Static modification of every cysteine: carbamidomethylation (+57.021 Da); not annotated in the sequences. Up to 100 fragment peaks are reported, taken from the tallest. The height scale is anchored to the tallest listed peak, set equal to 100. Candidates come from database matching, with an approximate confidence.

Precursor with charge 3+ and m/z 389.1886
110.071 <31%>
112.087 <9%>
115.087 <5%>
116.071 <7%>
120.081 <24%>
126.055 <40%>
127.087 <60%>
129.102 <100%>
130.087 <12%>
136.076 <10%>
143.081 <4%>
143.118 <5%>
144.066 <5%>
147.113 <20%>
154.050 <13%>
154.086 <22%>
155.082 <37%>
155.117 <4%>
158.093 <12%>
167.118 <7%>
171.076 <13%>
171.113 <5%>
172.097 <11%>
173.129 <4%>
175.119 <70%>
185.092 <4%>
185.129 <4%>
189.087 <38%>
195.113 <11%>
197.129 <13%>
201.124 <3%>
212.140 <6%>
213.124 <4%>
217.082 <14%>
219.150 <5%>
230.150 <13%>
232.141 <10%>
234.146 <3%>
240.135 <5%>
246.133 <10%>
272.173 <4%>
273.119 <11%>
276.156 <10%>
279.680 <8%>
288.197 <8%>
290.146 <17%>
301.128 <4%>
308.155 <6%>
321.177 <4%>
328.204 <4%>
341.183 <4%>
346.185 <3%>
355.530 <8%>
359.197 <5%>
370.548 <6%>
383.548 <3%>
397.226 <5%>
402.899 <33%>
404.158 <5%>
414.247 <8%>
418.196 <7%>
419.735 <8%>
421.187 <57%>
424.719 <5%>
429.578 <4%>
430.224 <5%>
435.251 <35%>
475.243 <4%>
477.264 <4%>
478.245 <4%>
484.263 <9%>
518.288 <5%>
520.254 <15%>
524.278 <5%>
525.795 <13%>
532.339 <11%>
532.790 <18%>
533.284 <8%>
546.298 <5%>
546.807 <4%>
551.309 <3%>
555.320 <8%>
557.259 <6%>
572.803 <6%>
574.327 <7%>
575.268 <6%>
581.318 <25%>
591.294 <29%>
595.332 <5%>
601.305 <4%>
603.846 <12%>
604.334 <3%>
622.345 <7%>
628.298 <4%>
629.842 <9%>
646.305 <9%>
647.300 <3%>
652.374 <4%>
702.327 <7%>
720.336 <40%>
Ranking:
- SETKEAVMDR (0.99)
PTMs: none
Calculated mass: 1164.5445 Da
Bond coverage: 8 of 9
Observed mass: 1164.544 Da
Order not fixed by the main ion series: S1-E2
Peak identities:
| m/z | ion |
|---|---|
| 112.09 | immonium R-NH3 |
| 158.09 | y_1-NH3 |
| 175.12 | y_1 |
| 189.09 | a_2 |
| 217.08 | b_2 |
| 273.12 | y_2-NH3 |
| 290.15 | y_2 |
| 404.16 | y_3-NH3 |
| 421.19 | y_3 |
| 424.72 | y_7^2 |
| 475.24 | y_8^2 |
| 520.25 | y_4 |
| 557.26 | b_5-H2O |
| 575.27 | b_5 |
| 591.29 | y_5 |
| 628.30 | b_6-H2O |
| 646.31 | b_6 |
| 702.33 | y_6-H2O |
| 720.34 | y_6 |

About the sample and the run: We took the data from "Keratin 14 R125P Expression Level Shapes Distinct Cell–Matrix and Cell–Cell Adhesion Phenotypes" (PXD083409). The sample analysed here came from Homo sapiens. Peptides were produced with trypsin as the protease. The experiment used Q Exactive HF as its mass spectrometer.